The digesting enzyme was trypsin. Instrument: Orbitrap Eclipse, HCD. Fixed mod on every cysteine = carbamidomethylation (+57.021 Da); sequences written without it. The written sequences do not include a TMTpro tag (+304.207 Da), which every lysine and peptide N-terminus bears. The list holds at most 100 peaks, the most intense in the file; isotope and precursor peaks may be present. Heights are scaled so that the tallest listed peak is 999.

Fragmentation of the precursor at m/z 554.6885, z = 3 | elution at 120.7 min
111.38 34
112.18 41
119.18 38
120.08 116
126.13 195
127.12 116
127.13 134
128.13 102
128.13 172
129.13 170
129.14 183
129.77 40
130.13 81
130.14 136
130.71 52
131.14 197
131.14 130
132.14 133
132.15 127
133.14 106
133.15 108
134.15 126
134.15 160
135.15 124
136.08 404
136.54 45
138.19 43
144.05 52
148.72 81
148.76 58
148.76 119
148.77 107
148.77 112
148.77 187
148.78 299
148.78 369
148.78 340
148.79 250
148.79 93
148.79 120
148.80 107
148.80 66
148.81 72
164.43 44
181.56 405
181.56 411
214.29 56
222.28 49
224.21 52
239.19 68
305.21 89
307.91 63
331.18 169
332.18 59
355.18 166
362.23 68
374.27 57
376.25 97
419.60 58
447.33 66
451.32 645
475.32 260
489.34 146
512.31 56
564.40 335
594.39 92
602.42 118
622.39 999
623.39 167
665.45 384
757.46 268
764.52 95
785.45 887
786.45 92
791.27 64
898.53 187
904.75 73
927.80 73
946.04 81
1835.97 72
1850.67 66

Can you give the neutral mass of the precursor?
The calculation (m/z − 1.00728) × 3 returns 1661.044 Da.

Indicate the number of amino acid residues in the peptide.
9 residues.

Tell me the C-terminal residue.
K = lysine.

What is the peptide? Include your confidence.
GLFYLVTIK (firm)

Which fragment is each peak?
120.08 is immonium F, 126.13 is tag reporter, 127.12 is tag reporter, 127.13 is tag reporter, 128.13 is tag reporter, 128.13 is tag reporter, 129.13 is tag reporter, 129.14 is tag reporter, 130.13 is tag reporter, 130.14 is tag reporter, 131.14 is tag reporter, 131.14 is tag reporter, 132.14 is tag reporter, 132.15 is tag reporter, 133.14 is tag reporter, 133.15 is tag reporter, 134.15 is tag reporter, 134.15 is tag reporter, 135.15 is tag reporter, 136.08 is immonium Y, 305.21 is cleaved tag, 362.23 is b(1), 447.33 is a(2), 451.32 is y(1), 475.32 is b(2), 564.40 is y(2), 594.39 is a(3), 622.39 is b(3), 623.39 is b(3) isotope, 665.45 is y(3), 757.46 is a(4), 764.52 is y(4), 785.45 is b(4), 786.45 is b(4) isotope, 898.53 is b(5)

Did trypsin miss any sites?
None.